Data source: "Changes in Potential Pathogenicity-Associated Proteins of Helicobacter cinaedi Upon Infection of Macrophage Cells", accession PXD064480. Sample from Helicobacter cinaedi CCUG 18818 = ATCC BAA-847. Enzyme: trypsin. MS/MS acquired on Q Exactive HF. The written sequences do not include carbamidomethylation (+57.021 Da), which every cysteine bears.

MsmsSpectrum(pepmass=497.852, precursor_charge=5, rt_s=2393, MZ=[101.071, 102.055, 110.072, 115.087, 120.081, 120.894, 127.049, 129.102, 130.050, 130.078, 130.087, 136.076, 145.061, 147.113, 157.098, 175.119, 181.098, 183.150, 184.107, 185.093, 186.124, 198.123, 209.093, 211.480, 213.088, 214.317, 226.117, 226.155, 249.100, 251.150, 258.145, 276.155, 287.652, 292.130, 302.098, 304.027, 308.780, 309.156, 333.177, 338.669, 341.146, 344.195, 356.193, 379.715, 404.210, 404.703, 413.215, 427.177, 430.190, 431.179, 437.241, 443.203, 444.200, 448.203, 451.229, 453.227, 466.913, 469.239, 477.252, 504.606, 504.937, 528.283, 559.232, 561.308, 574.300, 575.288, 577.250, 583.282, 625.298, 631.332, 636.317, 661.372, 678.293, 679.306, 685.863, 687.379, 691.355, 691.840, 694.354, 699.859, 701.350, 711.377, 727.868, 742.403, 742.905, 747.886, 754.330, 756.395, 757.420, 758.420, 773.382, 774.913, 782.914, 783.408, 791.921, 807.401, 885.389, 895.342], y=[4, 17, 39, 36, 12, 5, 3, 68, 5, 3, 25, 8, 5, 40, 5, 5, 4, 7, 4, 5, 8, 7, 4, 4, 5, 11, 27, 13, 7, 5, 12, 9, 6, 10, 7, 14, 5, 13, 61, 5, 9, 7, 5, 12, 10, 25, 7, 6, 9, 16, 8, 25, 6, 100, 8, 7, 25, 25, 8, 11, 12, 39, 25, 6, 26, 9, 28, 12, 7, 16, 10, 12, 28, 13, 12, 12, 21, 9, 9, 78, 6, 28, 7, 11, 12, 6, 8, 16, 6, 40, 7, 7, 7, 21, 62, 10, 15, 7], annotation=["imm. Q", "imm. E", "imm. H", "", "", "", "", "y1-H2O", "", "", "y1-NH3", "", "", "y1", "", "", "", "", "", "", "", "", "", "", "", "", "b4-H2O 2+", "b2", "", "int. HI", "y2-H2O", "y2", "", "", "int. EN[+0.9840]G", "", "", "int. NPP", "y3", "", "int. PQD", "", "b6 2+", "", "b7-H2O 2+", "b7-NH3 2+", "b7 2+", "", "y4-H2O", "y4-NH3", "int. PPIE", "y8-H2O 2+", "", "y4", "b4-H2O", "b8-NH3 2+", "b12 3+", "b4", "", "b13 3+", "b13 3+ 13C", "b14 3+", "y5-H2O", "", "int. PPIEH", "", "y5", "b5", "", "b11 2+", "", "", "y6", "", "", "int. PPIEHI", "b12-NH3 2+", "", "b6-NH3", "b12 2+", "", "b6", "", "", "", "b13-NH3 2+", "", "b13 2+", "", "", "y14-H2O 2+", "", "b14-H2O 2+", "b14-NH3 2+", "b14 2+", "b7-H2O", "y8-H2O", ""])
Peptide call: KPQDNKNPPIEHIAPQTEN[+0.9840]GEK - 99%
Modified residues: deamidation on N19
Formula: C106H169N31O38
Monoisotopic mass: 2484.2245 Da
Share of listed intensity explained: 73%
Bond coverage: 15 of 21
Protein: DUF262 domain-containing protein (HCBAA847_0288, A0AAI8ML04)
Protein positions: 454-475
Precursor neutral mass: 2484.224 Da
Order taken from the database: K1-P2, Q3-D4, P8-E11, P15-Q16